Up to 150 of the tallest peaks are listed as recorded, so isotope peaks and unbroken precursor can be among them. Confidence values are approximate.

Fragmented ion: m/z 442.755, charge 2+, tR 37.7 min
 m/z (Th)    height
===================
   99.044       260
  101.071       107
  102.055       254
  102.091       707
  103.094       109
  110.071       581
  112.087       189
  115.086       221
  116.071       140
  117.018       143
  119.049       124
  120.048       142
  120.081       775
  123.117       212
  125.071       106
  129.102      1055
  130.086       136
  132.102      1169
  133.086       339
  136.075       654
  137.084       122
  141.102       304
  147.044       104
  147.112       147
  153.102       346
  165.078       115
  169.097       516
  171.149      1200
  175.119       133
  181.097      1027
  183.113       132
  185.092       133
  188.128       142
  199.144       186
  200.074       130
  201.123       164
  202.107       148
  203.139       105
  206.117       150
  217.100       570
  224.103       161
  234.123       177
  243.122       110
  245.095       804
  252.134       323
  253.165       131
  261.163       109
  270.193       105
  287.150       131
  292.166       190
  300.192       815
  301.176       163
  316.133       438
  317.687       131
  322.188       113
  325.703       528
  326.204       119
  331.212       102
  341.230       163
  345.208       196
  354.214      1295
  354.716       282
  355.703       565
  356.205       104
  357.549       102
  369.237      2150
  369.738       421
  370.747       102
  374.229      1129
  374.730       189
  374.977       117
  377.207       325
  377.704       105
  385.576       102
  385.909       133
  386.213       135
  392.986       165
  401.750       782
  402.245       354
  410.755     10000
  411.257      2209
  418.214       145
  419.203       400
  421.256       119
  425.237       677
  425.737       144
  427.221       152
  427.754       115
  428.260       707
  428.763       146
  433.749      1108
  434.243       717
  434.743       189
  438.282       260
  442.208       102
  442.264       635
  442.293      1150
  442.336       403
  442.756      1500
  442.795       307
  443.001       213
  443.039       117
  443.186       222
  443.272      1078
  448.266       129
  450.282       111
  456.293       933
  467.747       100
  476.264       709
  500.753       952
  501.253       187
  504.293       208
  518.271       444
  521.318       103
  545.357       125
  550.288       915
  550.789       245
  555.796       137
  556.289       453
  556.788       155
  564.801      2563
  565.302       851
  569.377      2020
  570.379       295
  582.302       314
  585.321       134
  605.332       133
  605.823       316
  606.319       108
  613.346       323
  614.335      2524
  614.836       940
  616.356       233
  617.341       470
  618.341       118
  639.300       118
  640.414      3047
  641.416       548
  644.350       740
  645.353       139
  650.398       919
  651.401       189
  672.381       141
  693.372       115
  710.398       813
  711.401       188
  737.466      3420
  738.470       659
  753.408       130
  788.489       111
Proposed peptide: M(+15.99)PALRPAL (confidence 0.99)
Mods: oxidation on M1
Calculated monoisotopic mass: 883.4950 Da
Order not shown by the fragments: none
Ion assignments: 132.102: y1 +L; 203.139: y2 +A; 300.192: y3 +P; 456.293: y4 +R; 569.377: y5 +L; 640.414: y6 +A; 737.466: y7 +P; 369.237: y7++; 245.095: b2 +M(+15.99)P; 316.133: b3 +A; 585.321: b5 +LR; 753.408: b7 +PA; 377.207: b7++; 438.282: y4-H2O; 181.097: b2-CH4SO; 252.134: b3-CH4SO; 521.318: b5-CH4SO; 120.048: a1; 217.100: a2; 410.755: precursor-CH4SO++; 433.749: precursor-H2O++; 434.243: precursor-NH3++; 442.756: precursor++; 341.230: ALR internal; 112.087: R-NH3 immonium; 369.738: y7++ isotope; 411.257: precursor-CH4SO++ isotope; 434.743: precursor-NH3++ isotope; 570.379: y5 isotope; 641.416: y6 isotope; 738.470: y7 isotope

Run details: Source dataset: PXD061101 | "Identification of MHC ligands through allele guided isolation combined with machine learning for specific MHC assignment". The sample was obtained from Homo sapiens. Experimental condition: strain: LP-1; material: cell line MHC class I immunopeptides; extract: 35% acetonitrile C18 elution. Which protease was used? None; the peptides were measured undigested. Instrument = Q Exactive; fragmentation = HCD.